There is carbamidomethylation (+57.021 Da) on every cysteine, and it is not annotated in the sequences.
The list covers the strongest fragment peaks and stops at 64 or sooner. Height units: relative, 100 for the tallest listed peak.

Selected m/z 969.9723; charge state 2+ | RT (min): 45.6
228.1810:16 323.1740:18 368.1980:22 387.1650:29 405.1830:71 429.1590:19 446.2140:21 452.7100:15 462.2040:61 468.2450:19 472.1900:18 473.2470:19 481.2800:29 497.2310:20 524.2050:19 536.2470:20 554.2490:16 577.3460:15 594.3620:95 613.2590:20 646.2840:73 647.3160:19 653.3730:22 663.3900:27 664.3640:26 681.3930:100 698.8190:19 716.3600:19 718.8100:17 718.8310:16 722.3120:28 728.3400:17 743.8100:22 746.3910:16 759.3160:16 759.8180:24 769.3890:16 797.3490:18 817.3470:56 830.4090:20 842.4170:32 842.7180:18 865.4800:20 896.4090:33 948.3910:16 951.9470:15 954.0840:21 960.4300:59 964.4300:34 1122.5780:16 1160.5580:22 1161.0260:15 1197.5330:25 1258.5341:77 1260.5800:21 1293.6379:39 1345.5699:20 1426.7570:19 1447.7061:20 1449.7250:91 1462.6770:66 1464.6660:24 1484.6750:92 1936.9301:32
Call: LLGNPVSPSGAEGGGPSGPSAM
Certainty: very likely
Other candidates: none found
Molecular formula: C81H131N23O30S
Calculated mass: 1937.9153 Da
Mass error: +7.6 ppm
Share of listed intensity explained: 37%
Bonds covered: 7 of 21
Organism: Chlamydomonas reinhardtii
Cleavage: one end was not made by the enzyme
Fragment annotation:
- 681.3930: b7
- 594.3620: b6
- 1258.5341: y15
- 646.2840: y7
- 405.1830: y4
- 462.2040: y5
- 817.3470: y10
- 1293.6379: b15
- 387.1650: y4-H2O
- 663.3900: b7-H2O
- 664.3640: b7-NH3
- 865.4800: b9
- 1345.5699: y16
- 468.2450: int(PVSPS)
- 1122.5780: b12

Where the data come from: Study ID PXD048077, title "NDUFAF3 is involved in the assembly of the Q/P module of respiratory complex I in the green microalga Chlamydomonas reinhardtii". The sample was taken from Chlamydomonas reinhardtii. Recorded for this sample: material: purified mitochondria; extract: immunoprecipitation eluate. The digesting enzyme was trypsin. Measured on Q Exactive.